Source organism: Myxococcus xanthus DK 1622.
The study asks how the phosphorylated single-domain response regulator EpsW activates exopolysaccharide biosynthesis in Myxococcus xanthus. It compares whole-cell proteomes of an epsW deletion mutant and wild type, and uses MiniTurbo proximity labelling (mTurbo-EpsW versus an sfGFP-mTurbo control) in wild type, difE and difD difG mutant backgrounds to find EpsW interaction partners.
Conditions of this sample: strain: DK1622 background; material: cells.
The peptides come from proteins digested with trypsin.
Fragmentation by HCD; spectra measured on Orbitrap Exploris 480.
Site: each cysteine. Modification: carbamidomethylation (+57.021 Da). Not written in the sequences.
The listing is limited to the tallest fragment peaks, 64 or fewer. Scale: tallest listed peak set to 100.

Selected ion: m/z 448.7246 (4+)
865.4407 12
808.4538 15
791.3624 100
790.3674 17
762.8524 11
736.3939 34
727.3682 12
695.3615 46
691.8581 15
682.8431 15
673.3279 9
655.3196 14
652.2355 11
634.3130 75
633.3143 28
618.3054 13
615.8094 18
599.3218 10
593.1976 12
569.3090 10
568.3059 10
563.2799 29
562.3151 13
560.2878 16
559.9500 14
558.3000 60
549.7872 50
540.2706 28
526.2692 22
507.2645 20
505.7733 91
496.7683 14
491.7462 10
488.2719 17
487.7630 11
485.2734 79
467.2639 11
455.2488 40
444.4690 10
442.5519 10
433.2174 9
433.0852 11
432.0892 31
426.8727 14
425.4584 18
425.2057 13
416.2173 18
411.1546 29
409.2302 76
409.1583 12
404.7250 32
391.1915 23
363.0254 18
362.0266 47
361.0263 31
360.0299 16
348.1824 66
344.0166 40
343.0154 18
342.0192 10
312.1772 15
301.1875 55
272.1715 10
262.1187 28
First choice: NTGHDGSLTTLHANTPR - high, 99%
Modified residues: none
Matched intensity: 31%
Bonds covered: 11 of 16
Protein: Type II/IV secretion system protein (MXAN_3107, Q1D7R3)
Protein's organism: Myxococcus xanthus
Assignments: 272.1715 is y2+, 348.1824 is y6++, 404.7250 is y7++, 444.4690 is parent-NH3++++, 455.2488 is y8++, 496.7683 is y9-H2O++, 505.7733 is y9++, 507.2645 is y14+++, 526.2692 is y15+++, 558.3000 is y5+, 559.9500 is y16+++, 560.2878 is y16+++ isotope, 562.3151 is y10++, 652.2355 is b7-NH3+, 682.8431 is y13-H2O++, 691.8581 is y13++, 695.3615 is y6+, 808.4538 is y7+